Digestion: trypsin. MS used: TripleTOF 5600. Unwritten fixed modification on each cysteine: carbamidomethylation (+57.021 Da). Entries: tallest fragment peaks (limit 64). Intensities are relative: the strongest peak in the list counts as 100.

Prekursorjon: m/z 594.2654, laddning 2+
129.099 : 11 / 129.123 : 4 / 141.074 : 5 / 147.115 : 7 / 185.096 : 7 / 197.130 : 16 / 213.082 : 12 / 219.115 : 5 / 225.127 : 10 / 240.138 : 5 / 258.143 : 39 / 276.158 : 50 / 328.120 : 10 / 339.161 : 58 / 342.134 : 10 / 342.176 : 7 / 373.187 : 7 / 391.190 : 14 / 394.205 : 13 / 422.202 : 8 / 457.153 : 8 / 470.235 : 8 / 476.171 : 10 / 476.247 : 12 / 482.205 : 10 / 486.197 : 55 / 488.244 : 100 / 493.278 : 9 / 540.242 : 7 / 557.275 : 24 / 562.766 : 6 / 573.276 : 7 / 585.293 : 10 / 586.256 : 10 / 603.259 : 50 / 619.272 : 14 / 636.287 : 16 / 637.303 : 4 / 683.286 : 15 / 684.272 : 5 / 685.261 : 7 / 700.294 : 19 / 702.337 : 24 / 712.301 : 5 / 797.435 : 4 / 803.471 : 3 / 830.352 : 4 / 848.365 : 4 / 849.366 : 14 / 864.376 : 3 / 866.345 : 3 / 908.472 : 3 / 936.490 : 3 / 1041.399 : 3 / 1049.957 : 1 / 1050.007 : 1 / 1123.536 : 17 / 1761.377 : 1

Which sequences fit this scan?
(-17.03)-QLNM(+15.99)VDPDEK
How sure: 99%

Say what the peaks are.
[(147.115, "y1"), (276.158, "y2"), (488.244, "y4"), (603.259, "y5"), (702.337, "y6"), (849.366, "y7"), (482.205, "y8 2+"), (225.127, "b2"), (339.161, "b3"), (486.197, "b4"), (700.294, "b6"), (1041.399, "b9"), (258.143, "y2-H2O"), (422.202, "b4-CH4SO"), (197.130, "a2"), (457.153, "internal DPDE")]

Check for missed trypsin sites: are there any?
No missed sites.

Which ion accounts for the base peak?
The peak at m/z 488.244 is assigned to y4, which represents the last 4 residues (PDEK), charge 1+.

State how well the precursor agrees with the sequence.
With a calculated m/z of 594.2661, the error comes to -1.1 ppm.

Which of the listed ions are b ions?
b2, b3, b4, b6 and b9.